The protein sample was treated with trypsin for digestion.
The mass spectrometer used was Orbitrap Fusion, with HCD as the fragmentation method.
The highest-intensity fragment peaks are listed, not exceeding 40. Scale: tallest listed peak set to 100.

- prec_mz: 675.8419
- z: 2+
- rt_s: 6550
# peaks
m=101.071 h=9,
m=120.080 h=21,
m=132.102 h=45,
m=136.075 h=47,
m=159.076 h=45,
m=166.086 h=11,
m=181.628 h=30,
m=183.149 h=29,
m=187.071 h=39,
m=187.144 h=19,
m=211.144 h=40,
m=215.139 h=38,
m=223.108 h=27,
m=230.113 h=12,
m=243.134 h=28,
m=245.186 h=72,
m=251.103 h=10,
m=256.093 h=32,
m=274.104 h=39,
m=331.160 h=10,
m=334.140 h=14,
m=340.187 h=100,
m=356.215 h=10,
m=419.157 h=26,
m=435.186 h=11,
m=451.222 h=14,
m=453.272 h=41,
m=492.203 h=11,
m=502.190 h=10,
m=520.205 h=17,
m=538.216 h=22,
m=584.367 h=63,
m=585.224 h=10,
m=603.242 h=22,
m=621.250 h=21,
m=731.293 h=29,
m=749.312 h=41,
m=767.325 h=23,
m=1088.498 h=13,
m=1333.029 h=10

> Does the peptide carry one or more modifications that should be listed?
No, none.

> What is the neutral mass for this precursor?
Subtract 1.00728 from the m/z and multiply the result by 2: 1349.669 Da.

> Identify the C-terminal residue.
Leucine or isoleucine (L/I).

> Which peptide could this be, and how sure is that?
- DASYTTQPLELL [99%]

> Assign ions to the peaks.
132.102 y1+ | 245.186 y2+ | 584.367 y5+ | 187.071 b2+ | 274.104 b3+ | 538.216 b5+ | 767.325 b7+ | 356.215 y3-H2O+ | 256.093 b3-H2O+ | 419.157 b4-H2O+ | 520.205 b5-H2O+ | 621.250 b6-H2O+ | 749.312 b7-H2O+ | 1088.498 b10-H2O+ | 159.076 a2+ | 183.149 internal PL-CO | 211.144 internal PL | 215.139 internal LE-CO | 223.108 internal SY-CO | 230.113 internal TQ | 243.134 internal LE | 251.103 internal SY | 331.160 internal TTQ | 340.187 internal PLE | 453.272 internal PLEL | 101.071 Imm-Q | 136.075 Imm-Y

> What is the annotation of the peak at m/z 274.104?
The ion observed at m/z 274.104 is b3+. It represents the first 3 residues (DAS), charge 1+.

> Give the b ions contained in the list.
b2, b3, b5 and b7.

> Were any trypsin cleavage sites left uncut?
It has none.

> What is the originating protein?
Brefeldin A-inhibited guanine nucleotide-exchange protein 5 (BIG5, F4IXW2), residues 1382 to 1393 (not unique: other genes encoding it, 4).